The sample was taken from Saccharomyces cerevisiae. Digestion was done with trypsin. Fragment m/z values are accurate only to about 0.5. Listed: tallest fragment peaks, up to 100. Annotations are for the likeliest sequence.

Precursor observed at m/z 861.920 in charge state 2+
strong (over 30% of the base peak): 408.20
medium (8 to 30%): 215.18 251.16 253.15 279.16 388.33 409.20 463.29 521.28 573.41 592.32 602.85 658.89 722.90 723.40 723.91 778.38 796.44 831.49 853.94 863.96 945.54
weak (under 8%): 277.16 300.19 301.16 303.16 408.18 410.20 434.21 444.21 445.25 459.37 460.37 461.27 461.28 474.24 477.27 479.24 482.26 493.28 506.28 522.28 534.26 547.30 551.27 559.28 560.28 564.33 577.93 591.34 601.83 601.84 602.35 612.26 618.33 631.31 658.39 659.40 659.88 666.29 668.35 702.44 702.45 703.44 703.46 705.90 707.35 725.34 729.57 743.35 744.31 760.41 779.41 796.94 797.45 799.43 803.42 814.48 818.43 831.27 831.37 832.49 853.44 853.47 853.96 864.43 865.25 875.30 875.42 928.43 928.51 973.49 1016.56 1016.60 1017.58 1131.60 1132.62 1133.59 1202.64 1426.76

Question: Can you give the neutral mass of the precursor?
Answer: Neutral mass: 1721.825 Da; formula: (m/z − 1.00728) × 2.

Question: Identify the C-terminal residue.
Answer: Lysine, symbol K.

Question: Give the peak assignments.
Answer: 388.33 is y3, 459.37 is y4, 573.41 is y5, 702.45 is y6, 831.49 is y7, 945.54 is y8, 1016.56 is y9, 1131.60 is y10, 1202.64 is y11, 601.84 is y11 2+, 658.39 is y12 2+, 722.90 is y13 2+, 796.44 is y14 2+, 279.16 is b2, 408.20 is b3, 521.28 is b4, 592.32 is b5, 707.35 is b6, 778.38 is b7, 814.48 is y7-NH3, 928.51 is y8-NH3, 1426.76 is y13-H2O, 760.41 is b7-H2O, 875.30 is b8-NH3, 251.16 is a2, 493.28 is a4, 564.33 is a5, 864.43 is a8, 409.20 is b3 13C, 522.28 is b4 13C, 779.41 is b7 13C, 832.49 is y7 13C

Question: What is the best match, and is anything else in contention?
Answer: MFEIADANEENALKK
Confidence in the match: very strong, 99%

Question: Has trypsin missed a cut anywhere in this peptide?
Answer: 1, namely after K14.

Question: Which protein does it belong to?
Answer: DNA topoisomerase 2 (TOP2, P06786), residues 400 to 414.